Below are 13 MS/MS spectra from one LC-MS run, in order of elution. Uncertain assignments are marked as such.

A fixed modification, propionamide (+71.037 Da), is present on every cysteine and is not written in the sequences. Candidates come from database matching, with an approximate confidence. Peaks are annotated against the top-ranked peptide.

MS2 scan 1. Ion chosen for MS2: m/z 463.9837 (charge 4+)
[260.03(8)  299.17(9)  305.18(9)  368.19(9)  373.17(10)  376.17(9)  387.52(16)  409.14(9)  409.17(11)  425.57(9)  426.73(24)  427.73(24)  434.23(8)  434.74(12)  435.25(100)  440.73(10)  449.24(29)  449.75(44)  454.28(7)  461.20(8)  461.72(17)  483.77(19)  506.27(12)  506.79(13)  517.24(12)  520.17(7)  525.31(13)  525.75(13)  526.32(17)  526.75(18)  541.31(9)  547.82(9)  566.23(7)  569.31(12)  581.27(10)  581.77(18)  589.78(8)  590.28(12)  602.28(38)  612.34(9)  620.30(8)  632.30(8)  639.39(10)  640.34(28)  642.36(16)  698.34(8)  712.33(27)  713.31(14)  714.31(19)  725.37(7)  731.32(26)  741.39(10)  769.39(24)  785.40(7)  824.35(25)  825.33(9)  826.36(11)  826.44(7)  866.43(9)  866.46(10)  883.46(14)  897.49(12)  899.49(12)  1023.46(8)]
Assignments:
| m/z | ion |
|---|---|
| 305.18 | y3 |
| 434.23 | y4 |
| 620.30 | y6 |
| 731.32 | y7 |
| 373.17 | b3 |
| 642.36 | b5 |
| 826.44 | b7 |
| 897.49 | b8 |
| 449.24 | b8 2+ |
| 602.28 | y6-H2O |
| 713.31 | y7-H2O |
| 440.73 | b8-NH3 2+ |
ID: KEDLRPSAPQQ[Ammonia-loss]EGEASK
How sure: fair
Could also be: KEDLRPSAPQ[Ammonia-loss]QEGEASK [speculative]
Too few site-determining ions to place the modification firmly.
Precursor neutral mass: 1851.906 Da

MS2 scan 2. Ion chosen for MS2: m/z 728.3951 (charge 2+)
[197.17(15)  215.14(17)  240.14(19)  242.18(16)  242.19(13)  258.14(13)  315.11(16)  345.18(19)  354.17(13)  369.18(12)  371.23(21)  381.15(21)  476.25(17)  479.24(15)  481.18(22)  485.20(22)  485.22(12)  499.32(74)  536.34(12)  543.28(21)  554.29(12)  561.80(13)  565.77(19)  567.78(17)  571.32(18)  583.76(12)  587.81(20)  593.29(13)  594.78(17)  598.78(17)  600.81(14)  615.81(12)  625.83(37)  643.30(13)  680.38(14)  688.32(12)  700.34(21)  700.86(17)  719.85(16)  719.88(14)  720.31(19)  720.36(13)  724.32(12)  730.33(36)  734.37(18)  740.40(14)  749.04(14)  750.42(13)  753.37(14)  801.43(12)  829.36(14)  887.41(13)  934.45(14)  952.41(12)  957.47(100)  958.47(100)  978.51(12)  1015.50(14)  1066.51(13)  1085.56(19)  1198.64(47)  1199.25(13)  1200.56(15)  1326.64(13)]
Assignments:
| m/z | ion |
|---|---|
| 957.47 | y8 |
| 479.24 | y8 2+ |
| 1085.56 | y9 |
| 543.28 | y9 2+ |
| 1198.64 | y10 |
| 258.14 | b2 |
| 371.23 | b3 |
| 499.32 | b4 |
| 719.88 | parent-NH3 2+ |
| 958.47 | y8 isotope |
ID: KELKPEQETTPR
How sure: speculative
Could also be: none close
Precursor neutral mass: 1454.776 Da

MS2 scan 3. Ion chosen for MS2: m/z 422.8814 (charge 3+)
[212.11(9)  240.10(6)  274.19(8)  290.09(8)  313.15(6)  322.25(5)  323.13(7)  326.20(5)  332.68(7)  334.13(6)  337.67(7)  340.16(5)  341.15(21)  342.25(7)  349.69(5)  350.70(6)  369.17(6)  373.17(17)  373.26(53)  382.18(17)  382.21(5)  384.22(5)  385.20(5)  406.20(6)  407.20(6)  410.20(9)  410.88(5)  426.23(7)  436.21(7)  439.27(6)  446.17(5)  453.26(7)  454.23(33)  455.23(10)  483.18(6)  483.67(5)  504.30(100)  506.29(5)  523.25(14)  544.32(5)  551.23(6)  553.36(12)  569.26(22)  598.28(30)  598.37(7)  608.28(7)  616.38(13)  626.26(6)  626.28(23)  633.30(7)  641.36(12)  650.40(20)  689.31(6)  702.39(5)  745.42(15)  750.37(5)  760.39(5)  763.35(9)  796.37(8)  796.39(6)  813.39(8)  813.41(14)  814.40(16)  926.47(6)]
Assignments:
| m/z | ion |
|---|---|
| 274.19 | y2 |
| 373.26 | y3 |
| 504.30 | y4 |
| 641.36 | y5 |
| 349.69 | y6 2+ |
| 813.41 | y7 |
| 407.20 | y7 2+ |
| 341.15 | b3 |
| 454.23 | b4 |
| 569.26 | b5 |
| 626.28 | b6 |
| 763.35 | b7 |
| 382.18 | b7 2+ |
| 796.37 | y7-NH3 |
| 455.23 | y8-NH3 2+ |
| 240.10 | b2-H2O |
| 323.13 | b3-H2O |
| 436.21 | b4-H2O |
| 608.28 | b6-H2O |
| 373.17 | b7-H2O 2+ |
| 313.15 | a3 |
| 426.23 | a4 |
ID: QET[Dehydrated]LDGHMVVR
How sure: tentative
Could also be: QE[Dehydrated]TLDGHMVVR [speculative]
Too few site-determining ions to place the modification firmly.
Protein's organism: Homo sapiens; Precursor neutral mass: 1265.622 Da

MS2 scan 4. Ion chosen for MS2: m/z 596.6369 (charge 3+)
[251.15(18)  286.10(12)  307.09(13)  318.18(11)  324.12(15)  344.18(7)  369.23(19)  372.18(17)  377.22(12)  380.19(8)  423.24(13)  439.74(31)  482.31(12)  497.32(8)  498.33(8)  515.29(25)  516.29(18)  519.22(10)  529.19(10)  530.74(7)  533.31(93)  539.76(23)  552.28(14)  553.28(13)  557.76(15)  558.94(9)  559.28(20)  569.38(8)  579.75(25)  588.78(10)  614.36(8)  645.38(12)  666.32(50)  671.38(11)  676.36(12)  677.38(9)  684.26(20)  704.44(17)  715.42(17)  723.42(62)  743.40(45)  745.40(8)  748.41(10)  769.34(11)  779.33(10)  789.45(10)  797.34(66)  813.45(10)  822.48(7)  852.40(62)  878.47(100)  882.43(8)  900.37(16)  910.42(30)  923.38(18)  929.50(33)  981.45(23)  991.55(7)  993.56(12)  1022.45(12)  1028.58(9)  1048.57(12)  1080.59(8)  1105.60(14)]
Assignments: -
ID: unidentified
Precursor neutral mass: 1786.889 Da

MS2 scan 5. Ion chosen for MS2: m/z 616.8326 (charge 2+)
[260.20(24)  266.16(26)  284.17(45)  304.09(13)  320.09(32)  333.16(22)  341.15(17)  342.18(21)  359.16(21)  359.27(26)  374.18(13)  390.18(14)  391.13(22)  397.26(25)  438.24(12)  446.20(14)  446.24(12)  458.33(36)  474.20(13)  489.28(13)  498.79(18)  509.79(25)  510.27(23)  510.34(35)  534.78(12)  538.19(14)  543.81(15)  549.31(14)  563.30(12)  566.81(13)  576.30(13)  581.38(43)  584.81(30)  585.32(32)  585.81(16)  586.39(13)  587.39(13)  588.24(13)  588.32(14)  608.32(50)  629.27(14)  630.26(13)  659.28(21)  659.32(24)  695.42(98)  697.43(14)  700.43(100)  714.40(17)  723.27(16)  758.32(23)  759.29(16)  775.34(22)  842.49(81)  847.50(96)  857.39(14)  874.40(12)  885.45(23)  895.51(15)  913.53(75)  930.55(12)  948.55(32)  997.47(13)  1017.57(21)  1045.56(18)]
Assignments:
| m/z | ion |
|---|---|
| 260.20 | y2 |
| 359.27 | y3 |
| 458.33 | y4 |
| 586.39 | y5 |
| 700.43 | y6 |
| 847.50 | y7 |
| 948.55 | y8 |
| 1017.57 | y9 |
| 775.34 | b7 |
| 874.40 | b8 |
| 930.55 | y8-H2O |
| 629.27 | b6-H2O |
| 630.26 | b6-NH3 |
| 758.32 | b7-NH3 |
| 857.39 | b8-NH3 |
| 608.32 | parent-NH3 2+ |
| 342.18 | int. NQV |
| 390.18 | int. FNQ |
ID: TNS[Dehydrated]TFNQVVLK
How sure: tentative
Could also be: T[Dehydrated]NSTFNQVVLK [speculative]; TNST[Dehydrated]FNQVVLK [speculative]
Too few site-determining ions to place the modification firmly.
Protein's organism: Homo sapiens; Precursor neutral mass: 1231.651 Da

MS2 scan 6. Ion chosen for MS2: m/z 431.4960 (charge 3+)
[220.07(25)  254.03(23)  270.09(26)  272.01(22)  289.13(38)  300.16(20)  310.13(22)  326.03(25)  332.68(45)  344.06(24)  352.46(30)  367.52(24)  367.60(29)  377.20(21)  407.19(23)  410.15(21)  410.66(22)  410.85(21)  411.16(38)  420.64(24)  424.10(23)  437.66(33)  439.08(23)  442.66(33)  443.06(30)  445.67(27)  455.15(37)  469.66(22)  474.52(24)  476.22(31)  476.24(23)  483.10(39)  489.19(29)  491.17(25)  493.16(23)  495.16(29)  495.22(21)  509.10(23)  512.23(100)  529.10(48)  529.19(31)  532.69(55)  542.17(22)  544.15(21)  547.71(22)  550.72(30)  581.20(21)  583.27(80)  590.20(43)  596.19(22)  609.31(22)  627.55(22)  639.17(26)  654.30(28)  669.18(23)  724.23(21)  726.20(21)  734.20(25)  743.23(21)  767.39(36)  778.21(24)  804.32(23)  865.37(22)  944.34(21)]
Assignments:
| m/z | ion |
|---|---|
| 512.23 | y3 |
| 583.27 | y4 |
| 654.30 | y5 |
| 767.39 | y6 |
| 532.69 | y8 2+ |
| 590.20 | y9 2+ |
| 639.17 | b5 |
| 581.20 | y9-H2O 2+ |
ID: LDEDLAAYCR with an iron(III) ion in place of three protons (+52.911 Da) (unlocalised)
How sure: good
Could also be: none close
Protein's organism: Homo sapiens; Precursor neutral mass: 1291.466 Da

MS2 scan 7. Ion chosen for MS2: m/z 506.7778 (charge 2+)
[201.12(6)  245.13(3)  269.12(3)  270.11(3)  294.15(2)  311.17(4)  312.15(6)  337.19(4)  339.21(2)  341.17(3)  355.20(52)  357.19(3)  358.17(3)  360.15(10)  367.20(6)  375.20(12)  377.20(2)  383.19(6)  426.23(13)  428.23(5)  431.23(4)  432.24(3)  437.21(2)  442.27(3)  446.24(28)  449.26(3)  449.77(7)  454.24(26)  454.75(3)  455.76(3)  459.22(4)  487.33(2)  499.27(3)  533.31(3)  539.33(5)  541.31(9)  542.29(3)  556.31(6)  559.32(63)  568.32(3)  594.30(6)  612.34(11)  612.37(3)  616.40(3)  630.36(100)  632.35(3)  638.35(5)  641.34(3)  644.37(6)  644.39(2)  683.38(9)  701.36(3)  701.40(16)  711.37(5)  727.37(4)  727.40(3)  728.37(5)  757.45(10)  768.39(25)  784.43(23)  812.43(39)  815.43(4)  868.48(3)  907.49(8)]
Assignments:
| m/z | ion |
|---|---|
| 375.20 | y3 |
| 446.24 | y4 |
| 559.32 | y5 |
| 630.36 | y6 |
| 701.40 | y7 |
| 784.43 | y8 |
| 449.26 | y9 2+ |
| 312.15 | b3 |
| 383.19 | b4 |
| 638.35 | b7 |
| 357.19 | y3-H2O |
| 358.17 | y3-NH3 |
| 428.23 | y4-H2O |
| 541.31 | y5-H2O |
| 542.29 | y5-NH3 |
| 612.34 | y6-H2O |
| 683.38 | y7-H2O |
| 294.15 | b3-H2O |
| 201.12 | a2 |
| 355.20 | a4 |
| 339.21 | int. IT[Dehydrated]AA |
ID: DIT[Dehydrated]AALAAER
How sure: good
Could also be: none close
Precursor error: +6.1 ppm; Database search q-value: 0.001; Protein's organism: Homo sapiens; Precursor neutral mass: 1011.541 Da; Residues whose order the peaks leave open: A8-R10

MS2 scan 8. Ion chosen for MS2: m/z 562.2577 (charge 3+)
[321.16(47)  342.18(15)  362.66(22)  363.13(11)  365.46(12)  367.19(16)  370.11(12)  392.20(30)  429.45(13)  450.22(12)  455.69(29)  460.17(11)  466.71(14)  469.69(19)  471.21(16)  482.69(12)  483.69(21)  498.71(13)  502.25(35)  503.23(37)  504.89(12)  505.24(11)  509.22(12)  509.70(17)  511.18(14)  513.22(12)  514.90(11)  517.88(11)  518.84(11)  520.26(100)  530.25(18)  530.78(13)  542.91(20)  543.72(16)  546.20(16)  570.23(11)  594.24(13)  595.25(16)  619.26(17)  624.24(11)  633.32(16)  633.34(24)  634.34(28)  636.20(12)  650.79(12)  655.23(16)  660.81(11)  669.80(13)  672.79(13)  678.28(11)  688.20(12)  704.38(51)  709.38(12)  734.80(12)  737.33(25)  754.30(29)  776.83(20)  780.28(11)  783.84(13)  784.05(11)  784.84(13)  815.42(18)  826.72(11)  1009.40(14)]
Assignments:
| m/z | ion |
|---|---|
| 321.16 | y2 |
| 392.20 | y3 |
| 520.26 | y4 |
| 633.34 | y5 |
| 704.38 | y6 |
| 543.72 | y9 2+ |
| 342.18 | b3 |
| 502.25 | y4-H2O |
| 503.23 | y4-NH3 |
| 784.84 | y14-NH3 2+ |
ID: VNQIGSVTEAIQACK + an iron(III) ion in place of three protons (+52.911 Da) (site open)
How sure: good
Could also be: none close
Protein's organism: Homo sapiens; Precursor neutral mass: 1683.751 Da

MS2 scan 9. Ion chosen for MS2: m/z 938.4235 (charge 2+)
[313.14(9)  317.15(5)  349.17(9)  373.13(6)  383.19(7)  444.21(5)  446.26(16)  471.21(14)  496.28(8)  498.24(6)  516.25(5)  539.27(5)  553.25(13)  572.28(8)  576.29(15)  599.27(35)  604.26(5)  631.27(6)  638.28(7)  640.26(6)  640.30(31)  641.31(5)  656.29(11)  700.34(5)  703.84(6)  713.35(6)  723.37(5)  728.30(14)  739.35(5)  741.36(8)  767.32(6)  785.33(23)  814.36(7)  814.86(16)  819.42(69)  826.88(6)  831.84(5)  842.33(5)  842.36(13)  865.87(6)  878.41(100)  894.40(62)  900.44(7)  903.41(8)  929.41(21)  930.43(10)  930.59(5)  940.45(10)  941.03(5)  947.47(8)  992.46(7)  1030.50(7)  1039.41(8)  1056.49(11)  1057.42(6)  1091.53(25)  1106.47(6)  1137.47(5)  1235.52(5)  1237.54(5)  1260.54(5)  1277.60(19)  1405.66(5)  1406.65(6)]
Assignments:
| m/z | ion |
|---|---|
| 349.17 | y2 |
| 553.25 | y4 |
| 640.30 | y5 |
| 739.35 | y6 |
| 1056.49 | y9 |
| 814.36 | y14 2+ |
| 1137.47 | b10 |
| 929.41 | parent-H2O 2+ |
ID: FTCGPNEAM[Oxidation]VVSGFCR
How sure: fair
Could also be: none close
Precursor neutral mass: 1874.832 Da

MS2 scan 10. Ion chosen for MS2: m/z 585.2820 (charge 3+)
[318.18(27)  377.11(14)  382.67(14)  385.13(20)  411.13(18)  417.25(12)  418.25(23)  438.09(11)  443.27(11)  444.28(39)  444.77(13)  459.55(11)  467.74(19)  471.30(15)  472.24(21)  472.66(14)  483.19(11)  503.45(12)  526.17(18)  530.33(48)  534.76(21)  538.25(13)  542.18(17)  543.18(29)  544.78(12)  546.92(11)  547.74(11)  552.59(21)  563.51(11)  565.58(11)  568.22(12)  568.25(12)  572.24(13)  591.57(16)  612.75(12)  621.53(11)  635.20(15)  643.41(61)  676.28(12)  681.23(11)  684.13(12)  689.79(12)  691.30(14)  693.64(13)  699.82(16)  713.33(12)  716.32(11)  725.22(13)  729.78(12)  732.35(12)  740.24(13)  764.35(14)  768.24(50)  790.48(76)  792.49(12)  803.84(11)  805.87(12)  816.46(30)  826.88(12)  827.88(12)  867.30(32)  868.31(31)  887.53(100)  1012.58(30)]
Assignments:
| m/z | ion |
|---|---|
| 318.18 | y3 |
| 417.25 | y4 |
| 530.33 | y5 |
| 643.41 | y6 |
| 790.48 | y7 |
| 887.53 | y8 |
| 444.28 | y8 2+ |
| 827.88 | y14 2+ |
| 472.24 | b4 |
| 768.24 | b6 |
| 867.30 | b7 |
| 612.75 | b10 2+ |
| 740.24 | a6 |
| 471.30 | int. PFLL |
ID: VKEDENVPFLLVGNK + an iron(III) ion in place of three protons (+52.911 Da) (site open)
How sure: good
Could also be: none close
Protein's organism: Homo sapiens; Precursor neutral mass: 1752.824 Da

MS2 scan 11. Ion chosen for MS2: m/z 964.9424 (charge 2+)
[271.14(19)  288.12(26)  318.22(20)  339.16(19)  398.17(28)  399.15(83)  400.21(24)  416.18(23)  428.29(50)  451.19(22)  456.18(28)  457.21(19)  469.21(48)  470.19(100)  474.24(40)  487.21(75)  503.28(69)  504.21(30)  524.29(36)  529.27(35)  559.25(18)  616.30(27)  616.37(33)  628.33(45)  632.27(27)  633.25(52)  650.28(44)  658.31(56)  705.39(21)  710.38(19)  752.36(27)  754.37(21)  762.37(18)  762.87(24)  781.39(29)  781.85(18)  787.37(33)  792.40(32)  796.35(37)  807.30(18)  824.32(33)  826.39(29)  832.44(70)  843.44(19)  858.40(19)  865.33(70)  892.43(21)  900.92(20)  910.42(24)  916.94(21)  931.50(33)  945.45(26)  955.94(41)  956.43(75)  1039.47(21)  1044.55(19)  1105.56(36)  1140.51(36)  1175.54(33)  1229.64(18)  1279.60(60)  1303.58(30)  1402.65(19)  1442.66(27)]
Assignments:
| m/z | ion |
|---|---|
| 503.28 | y5 |
| 616.37 | y6 |
| 832.44 | y8 |
| 931.50 | y9 |
| 1105.56 | y10 |
| 1279.60 | y11 |
| 1442.66 | y12 |
| 900.92 | y16 2+ |
| 416.18 | b4 |
| 487.21 | b5 |
| 650.28 | b6 |
| 824.32 | b7 |
| 398.17 | b4-H2O |
| 399.15 | b4-NH3 |
| 469.21 | b5-H2O |
| 470.19 | b5-NH3 |
| 632.27 | b6-H2O |
| 633.25 | b6-NH3 |
| 807.30 | b7-NH3 |
| 955.94 | parent-H2O 2+ |
| 956.43 | parent-NH3 2+ |
| 288.12 | int. SEA |
ID: QSEAAYCCVSELGELGK
How sure: firm
Could also be: none close
Precursor error: +2.4 ppm; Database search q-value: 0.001; Protein's organism: Homo sapiens; Precursor neutral mass: 1927.870 Da; Cleavage: one end was not made by the enzyme; Residues whose order the peaks leave open: S2-A4, S10-E11, G13-K17

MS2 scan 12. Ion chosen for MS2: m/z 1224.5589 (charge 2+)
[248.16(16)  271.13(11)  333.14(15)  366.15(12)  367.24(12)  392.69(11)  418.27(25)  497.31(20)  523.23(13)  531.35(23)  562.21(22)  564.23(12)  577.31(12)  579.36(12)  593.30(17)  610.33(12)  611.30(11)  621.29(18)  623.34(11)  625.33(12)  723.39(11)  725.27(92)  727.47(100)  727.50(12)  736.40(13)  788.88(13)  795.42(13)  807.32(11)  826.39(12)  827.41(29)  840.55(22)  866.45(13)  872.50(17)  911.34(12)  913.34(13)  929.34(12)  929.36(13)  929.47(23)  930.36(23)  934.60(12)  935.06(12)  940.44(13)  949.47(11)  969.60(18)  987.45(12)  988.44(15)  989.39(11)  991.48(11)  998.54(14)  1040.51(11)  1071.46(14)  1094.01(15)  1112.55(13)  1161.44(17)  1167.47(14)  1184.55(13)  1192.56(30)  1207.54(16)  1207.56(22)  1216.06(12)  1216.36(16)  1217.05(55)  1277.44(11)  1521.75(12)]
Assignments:
| m/z | ion |
|---|---|
| 248.16 | y2 |
| 418.27 | y4 |
| 531.35 | y5 |
| 727.47 | y7 |
| 840.55 | y8 |
| 969.60 | y9 |
| 1094.01 | y19 2+ |
| 562.21 | b4 |
| 725.27 | b5 |
| 929.36 | b7 |
| 911.34 | b7-H2O |
| 1216.06 | parent-NH3 2+ |
ID: SCWNYGFSCSSDELPVLGLTK
How sure: firm
Could also be: none close
Precursor error: -4.3 ppm; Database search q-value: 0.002; Protein's organism: Homo sapiens; Precursor neutral mass: 2447.103 Da; Cleavage: one end was not made by the enzyme; Residues whose order the peaks leave open: S1-C2, W3-N4, G6-F7, S8-D12, P15-V16, G18-L19, T20-K21

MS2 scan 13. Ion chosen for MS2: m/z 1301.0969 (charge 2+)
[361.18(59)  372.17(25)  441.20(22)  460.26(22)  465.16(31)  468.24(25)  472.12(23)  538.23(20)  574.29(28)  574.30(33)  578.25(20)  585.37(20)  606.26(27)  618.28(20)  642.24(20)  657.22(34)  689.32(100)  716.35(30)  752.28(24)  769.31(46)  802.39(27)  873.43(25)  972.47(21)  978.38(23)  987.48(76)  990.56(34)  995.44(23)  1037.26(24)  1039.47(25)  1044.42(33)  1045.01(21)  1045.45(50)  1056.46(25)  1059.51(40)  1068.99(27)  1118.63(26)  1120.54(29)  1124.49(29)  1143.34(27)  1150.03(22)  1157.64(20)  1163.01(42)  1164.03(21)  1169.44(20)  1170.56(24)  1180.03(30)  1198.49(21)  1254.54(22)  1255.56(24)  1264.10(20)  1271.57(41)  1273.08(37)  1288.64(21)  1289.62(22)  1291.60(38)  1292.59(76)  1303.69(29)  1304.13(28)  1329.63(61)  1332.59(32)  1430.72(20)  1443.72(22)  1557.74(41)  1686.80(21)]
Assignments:
| m/z | ion |
|---|---|
| 361.18 | y3 |
| 574.30 | y5 |
| 689.32 | y6 |
| 802.39 | y7 |
| 873.43 | y8 |
| 987.48 | y9 |
| 1329.63 | y13 |
| 1557.74 | y15 |
| 1163.01 | y21 2+ |
| 769.31 | b6 |
| 1044.42 | b8 |
| 1039.47 | y19-NH3 2+ |
| 1254.54 | b10-H2O |
| 1292.59 | parent-NH3 2+ |
ID: IYDDDFFQN[Deamidated]LDGVANALDNVDAR
How sure: tentative
Could also be: none close
Precursor neutral mass: 2600.179 Da

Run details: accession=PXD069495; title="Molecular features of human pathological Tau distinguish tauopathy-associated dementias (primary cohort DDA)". Sample source (organism): Homo sapiens. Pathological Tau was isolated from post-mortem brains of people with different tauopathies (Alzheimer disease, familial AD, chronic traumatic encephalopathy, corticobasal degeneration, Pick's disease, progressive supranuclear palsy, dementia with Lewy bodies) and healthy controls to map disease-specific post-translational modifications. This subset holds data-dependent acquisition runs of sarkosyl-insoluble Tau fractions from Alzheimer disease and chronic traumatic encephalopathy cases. Conditions of this sample: material: cerebral cortex; clinical group: chronic traumatic encephalopathy; extract: sarkosyl-insoluble fraction. The digestion used trypsin. Run on timsTOF Pro.